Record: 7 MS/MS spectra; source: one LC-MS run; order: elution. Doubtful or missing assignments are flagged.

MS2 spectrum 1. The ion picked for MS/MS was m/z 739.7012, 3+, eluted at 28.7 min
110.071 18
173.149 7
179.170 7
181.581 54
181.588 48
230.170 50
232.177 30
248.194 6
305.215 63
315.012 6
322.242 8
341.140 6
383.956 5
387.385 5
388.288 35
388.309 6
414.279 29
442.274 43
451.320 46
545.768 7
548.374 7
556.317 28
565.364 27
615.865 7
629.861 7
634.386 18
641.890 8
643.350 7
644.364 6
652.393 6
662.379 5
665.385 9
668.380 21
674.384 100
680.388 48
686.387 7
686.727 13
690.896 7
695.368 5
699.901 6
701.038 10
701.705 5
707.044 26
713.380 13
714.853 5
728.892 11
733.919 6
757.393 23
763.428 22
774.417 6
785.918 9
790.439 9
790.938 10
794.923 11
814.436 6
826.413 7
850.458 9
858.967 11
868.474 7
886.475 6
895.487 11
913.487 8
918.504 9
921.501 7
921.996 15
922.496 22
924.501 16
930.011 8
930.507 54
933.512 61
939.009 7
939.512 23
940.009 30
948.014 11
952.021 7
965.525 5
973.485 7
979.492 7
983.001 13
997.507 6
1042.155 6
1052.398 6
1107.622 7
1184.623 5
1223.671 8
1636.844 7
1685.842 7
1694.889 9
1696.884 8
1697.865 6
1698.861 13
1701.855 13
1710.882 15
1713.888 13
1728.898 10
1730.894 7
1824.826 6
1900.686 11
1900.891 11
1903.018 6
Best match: (tmtpro)-HNSNS(ph)K(tmtpro)ES(ph)NK(tmtpro) - strong, 95%
Precursor error: +0.4 ppm
Bonds covered: 6 of 9
Assigned peaks: 305.215 whole tag | 451.320 y1 | 442.274 b1 | 414.279 a1 | 556.317 b2 | 565.364 y2 | 707.044 parent-H3PO4³⁺ | 757.393 b4 | 763.428 y4-H3PO4 | 634.386 y3-H3PO4 | 110.071 imm H | 826.413 b5-H3PO4 | 643.350 b3 | 629.861 b6-H3PO4²⁺

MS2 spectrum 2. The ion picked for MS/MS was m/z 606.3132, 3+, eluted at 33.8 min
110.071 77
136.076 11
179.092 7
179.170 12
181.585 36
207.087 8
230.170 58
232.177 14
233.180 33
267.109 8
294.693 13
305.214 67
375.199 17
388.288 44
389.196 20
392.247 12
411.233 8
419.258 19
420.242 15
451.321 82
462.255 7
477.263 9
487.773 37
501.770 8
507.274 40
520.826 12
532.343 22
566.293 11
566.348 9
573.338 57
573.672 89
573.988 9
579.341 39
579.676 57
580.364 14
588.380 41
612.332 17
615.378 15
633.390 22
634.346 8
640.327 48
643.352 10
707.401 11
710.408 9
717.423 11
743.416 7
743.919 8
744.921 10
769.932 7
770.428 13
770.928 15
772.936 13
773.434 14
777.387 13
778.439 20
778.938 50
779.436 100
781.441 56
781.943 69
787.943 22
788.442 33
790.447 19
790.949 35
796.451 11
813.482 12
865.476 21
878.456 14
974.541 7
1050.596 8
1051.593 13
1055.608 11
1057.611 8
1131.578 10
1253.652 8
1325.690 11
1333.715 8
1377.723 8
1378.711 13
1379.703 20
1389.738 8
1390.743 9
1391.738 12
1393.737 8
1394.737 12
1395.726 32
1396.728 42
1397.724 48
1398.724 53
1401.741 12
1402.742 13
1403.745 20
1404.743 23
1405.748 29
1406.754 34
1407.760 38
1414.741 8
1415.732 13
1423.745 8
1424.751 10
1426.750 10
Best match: (tmtpro)-NLTYS(ph)HEHK(tmtpro) - very strong, 99%
Precursor error: +0.6 ppm
Bonds covered: 7 of 8
Assigned peaks: 451.321 y1 | 110.071 imm H | 305.214 whole tag | 588.380 y2 | 532.343 b2 | 633.390 b3 | 865.476 b5-H3PO4 | 778.439 b4-H2O | 419.258 b1 | 615.378 b3-H2O | 294.693 y2²⁺ | 566.293 b7-H3PO4²⁺ | 796.451 b4 | 717.423 y3 | 136.076 imm Y | 1131.578 b7-H3PO4 | 501.770 b6-H3PO4²⁺ | 462.255 y5-H3PO4²⁺

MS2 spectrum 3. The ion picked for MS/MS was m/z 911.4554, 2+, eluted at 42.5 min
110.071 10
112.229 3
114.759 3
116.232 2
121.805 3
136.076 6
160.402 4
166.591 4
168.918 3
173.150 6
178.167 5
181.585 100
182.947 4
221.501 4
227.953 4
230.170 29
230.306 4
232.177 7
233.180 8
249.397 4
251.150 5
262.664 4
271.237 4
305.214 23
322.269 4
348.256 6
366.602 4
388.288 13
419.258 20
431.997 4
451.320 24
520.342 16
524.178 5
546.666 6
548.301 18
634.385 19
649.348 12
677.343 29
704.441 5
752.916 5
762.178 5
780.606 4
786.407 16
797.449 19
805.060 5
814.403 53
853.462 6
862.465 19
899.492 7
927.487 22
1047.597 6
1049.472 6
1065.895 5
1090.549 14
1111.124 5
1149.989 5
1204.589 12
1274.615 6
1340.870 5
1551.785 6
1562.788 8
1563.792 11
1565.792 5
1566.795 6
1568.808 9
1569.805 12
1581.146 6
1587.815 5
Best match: (tmtpro)-NEEHLYNS(ph)K(tmtpro) - very strong, 99%
Precursor error: +0.4 ppm
Bonds covered: 8 of 8
Assigned peaks: 814.403 b4 | 677.343 b3 | 451.320 y1 | 305.214 whole tag | 927.487 b5 | 419.258 b1 | 797.449 y4-H3PO4 | 862.465 parent-H3PO4²⁺ | 634.385 y3-H3PO4 | 548.301 b2 | 786.407 a4 | 520.342 y2-H3PO4 | 1090.549 b6 | 649.348 a3 | 1204.589 b7 | 110.071 imm H | 899.492 a5 | 136.076 imm Y | 1047.597 y6-H3PO4 | 1274.615 y7 | 251.150 HL internal

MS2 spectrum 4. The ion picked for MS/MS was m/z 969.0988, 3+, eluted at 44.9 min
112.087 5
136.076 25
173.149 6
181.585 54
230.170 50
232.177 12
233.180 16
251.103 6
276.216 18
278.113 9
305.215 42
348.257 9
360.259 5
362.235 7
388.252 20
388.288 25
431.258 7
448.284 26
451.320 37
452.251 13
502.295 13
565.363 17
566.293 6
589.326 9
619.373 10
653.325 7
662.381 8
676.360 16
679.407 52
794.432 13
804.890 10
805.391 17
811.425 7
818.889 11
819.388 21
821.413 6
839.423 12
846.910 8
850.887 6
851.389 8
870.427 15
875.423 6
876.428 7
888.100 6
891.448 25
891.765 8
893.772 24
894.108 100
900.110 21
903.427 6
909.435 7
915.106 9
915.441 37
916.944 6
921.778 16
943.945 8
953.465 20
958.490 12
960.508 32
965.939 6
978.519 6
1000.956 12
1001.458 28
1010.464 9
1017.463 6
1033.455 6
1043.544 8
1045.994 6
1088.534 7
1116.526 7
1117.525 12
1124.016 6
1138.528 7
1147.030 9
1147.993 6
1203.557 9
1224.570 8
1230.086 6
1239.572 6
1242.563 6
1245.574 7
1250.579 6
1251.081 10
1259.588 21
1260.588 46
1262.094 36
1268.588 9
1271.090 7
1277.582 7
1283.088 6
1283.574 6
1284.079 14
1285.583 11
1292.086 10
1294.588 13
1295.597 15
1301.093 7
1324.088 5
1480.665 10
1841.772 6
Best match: (tmtpro)-M(ox)NSSYNYSYNRM(ox)PS(ph)DNNK(tmtpro) - weak, 60%; alternatively (tmtpro)-M(ox)NSSYNYS(ph)YNRM(ox)PSDNNK(tmtpro) - very weak, 20%; alternatively (tmtpro)-M(ox)NSSYNY(ph)SYNRM(ox)PSDNNK(tmtpro) - very weak, 15%; alternatively (tmtpro)-M(ox)NSSYNYSY(ph)NRM(ox)PSDNNK(tmtpro) - very weak, 5%
These differ only in where the modification sits.
Assigned peaks (best match): 679.407 y3 | 305.215 whole tag | 451.320 y1 | 960.508 y6-H3PO4 | 136.076 imm Y | 953.465 b6-CH4SO | 565.363 y2 | 676.360 b4-CH4SO | 452.251 b1 | 794.432 y4 | 502.295 b2-CH4SO | 839.423 b5-CH4SO | 1480.665 b10-CH4SO | 1203.557 b8-CH4SO | 589.326 b3-CH4SO | 851.389 b11²⁺ isotope | 662.381 y3-NH3 | 876.428 a5 isotope | 1116.526 b7-CH4SO | 653.325 b3 | 875.423 a5 | 566.293 b2 | 850.887 b11²⁺ | 903.427 b5 | 1017.463 b6 | 112.087 imm R-NH3

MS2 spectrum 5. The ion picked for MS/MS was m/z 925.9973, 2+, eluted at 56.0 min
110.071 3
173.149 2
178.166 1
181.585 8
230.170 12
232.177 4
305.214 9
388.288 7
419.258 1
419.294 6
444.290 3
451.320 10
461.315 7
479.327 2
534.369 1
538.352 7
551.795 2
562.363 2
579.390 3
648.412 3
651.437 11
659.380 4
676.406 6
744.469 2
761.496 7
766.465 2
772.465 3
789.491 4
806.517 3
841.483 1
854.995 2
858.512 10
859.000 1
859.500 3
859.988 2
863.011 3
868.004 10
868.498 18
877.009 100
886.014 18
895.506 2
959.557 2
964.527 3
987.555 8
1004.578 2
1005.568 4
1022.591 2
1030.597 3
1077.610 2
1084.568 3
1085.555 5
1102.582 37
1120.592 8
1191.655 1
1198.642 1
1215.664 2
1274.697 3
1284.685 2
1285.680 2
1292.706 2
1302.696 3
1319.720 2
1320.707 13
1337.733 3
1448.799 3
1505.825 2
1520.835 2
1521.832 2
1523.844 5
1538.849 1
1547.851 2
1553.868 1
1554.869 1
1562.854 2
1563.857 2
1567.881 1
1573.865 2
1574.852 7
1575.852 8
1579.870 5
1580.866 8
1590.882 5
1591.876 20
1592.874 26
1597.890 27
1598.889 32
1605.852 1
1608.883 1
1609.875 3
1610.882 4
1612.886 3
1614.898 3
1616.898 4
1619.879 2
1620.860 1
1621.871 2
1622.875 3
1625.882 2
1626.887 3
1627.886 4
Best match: (tmtpro)-RTNIS(ph)EDLSK(tmtpro) - very strong, 99%
Precursor error: +0.2 ppm
Bonds covered: 9 of 9
Assigned peaks: 877.009 parent-H3PO4²⁺ | 1102.582 b7-H3PO4 | 651.437 y3 | 451.320 y1 | 858.512 b5-H3PO4 | 305.214 whole tag | 987.555 b6-H3PO4 | 761.496 a4 | 538.352 y2 | 461.315 b1 | 676.406 b3 | 659.380 b3-NH3 | 789.491 b4 | 1302.696 b9-H3PO4 | 964.527 y6-H3PO4 | 648.412 a3 | 772.465 b4-NH3 | 562.363 b2 | 766.465 y4 | 551.795 b7-H3PO4²⁺ | 1292.706 y9-H3PO4 | 895.506 y5 | 1215.664 b8-H3PO4 | 1077.610 y7-H3PO4 | 1191.655 y8-H3PO4 | 534.369 a2

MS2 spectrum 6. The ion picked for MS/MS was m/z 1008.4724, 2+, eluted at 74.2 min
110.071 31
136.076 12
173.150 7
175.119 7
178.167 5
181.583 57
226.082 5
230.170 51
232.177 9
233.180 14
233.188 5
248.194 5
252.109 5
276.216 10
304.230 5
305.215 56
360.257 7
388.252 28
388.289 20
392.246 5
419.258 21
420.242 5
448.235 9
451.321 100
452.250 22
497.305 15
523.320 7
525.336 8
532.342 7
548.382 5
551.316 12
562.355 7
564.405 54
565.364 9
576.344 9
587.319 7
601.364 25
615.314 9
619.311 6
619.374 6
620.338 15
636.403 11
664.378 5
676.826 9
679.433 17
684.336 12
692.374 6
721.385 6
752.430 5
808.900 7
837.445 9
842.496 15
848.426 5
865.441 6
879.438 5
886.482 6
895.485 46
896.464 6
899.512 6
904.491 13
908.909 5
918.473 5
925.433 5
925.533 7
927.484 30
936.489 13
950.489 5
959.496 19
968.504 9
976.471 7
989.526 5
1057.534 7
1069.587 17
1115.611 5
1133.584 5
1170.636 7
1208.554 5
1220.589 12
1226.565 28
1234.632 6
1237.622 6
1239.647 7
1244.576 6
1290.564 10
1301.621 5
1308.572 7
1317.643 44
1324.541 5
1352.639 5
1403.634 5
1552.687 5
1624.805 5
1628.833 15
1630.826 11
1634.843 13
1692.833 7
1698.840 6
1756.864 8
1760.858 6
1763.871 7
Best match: (tmtpro)-M(ox)YS(ph)TGSM(ox)YDIK(tmtpro) - very strong, 98%
Precursor error: +1.2 ppm
Bonds covered: 9 of 10
Assigned peaks: 451.321 y1 | 305.215 whole tag | 564.405 y2 | 452.250 b1 | 1069.587 y7-CH4SO | 679.433 y3 | 842.496 y4 | 684.336 b3-H3PO4 | 551.316 b2-CH4SO | 136.076 imm Y | 615.314 b2 | 587.319 a2 | 925.533 y5-CH4SO | 1170.636 y8-CH4SO | 976.471 parent-CH4SO²⁺ | 1234.632 y8 | 989.526 y5 | 1133.584 y7

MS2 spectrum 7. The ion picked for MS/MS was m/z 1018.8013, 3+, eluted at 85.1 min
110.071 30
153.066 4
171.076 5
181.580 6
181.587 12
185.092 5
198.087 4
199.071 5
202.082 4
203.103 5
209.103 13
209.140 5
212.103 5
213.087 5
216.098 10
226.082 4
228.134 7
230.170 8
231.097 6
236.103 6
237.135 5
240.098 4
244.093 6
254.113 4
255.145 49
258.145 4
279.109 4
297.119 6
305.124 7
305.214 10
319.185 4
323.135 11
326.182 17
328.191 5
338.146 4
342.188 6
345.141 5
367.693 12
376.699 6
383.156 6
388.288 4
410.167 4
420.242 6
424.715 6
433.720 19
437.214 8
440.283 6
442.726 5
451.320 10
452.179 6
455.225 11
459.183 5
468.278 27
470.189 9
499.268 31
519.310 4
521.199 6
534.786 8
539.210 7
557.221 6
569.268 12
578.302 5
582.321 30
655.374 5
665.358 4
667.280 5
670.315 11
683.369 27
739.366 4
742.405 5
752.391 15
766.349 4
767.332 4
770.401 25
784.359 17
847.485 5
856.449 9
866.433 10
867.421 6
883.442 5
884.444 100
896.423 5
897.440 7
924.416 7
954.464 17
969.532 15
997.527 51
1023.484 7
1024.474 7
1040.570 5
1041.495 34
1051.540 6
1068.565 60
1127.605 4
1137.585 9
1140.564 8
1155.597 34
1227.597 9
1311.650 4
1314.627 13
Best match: (tmtpro)-YNTSNLASSS(ph)TTESSVSGLNTNEAHV - weak, 40%; alternatively (tmtpro)-YNTSNLASS(ph)STTESSVSGLNTNEAHV - very weak, 20%; alternatively (tmtpro)-YNTSNLASSSTT(ph)ESSVSGLNTNEAHV - very weak, 20%; alternatively (tmtpro)-YNTSNLASSST(ph)TESSVSGLNTNEAHV - very weak, 15%
These differ only in where the modification sits.
Assigned peaks (best match): 884.444 b5 | 1068.565 b7 | 997.527 b6 | 255.145 y2 | 1041.495 y10 | 1155.597 b8 | 582.321 b2 | 110.071 imm H | 468.278 b1 | 683.369 b3 | 770.401 b4 | 954.464 y9 | 784.359 y7 | 326.182 y3 | 752.391 b4-H2O | 969.532 a6 | 209.103 AH internal | 1314.627 y13 | 569.268 y5 | 670.315 y6 | 455.225 y4 | 216.098 NT internal | 305.214 whole tag | 866.433 b5-H2O | 856.449 a5 | 1137.585 b8-H2O | 1227.597 y12 | 1140.564 y11 | 437.214 y4-H2O | 1024.474 y10-NH3 | 228.134 NL internal | 897.440 y8 | 1023.484 y10-H2O | 231.097 TE internal | 440.283 a1 | 1051.540 b7-NH3 | 244.093 NE internal | 867.421 b5-NH3 | 237.135 y2-H2O | 655.374 a3 | 213.087 TE-H2O internal | 185.092 TT-H2O internal | 345.141 TNE internal | 203.103 TT internal | 742.405 a4 | 459.183 NTNE internal | 1040.570 a7 | 767.332 y7-NH3 | 1127.605 a8 | 1311.650 b10-H3PO4 | 226.082 NE-H2O internal | 202.082 SN internal | 198.087 NT-H2O internal | 258.145 SGL internal | 665.358 b3-H2O | 338.146 EAH internal | 766.349 y7-H2O

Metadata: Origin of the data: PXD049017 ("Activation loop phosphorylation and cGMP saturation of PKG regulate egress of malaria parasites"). Biological source: Plasmodium falciparum 3D7. Sample conditions: strain: 3D7; material: schizonts; treatment: compound 2 for 2 h then washout for 15 min; extract: phosphopeptides (SMOAC TiO2 and Fe-NTA), high pH reversed-phase fraction; tmt mix: PKG-GFP control, pkg T695A and pkg T695E lines (rapamycin treated), 3 biological x 2 technical replicates; fraction: 4. enzyme=trypsin. These are HCD spectra acquired on Orbitrap Eclipse.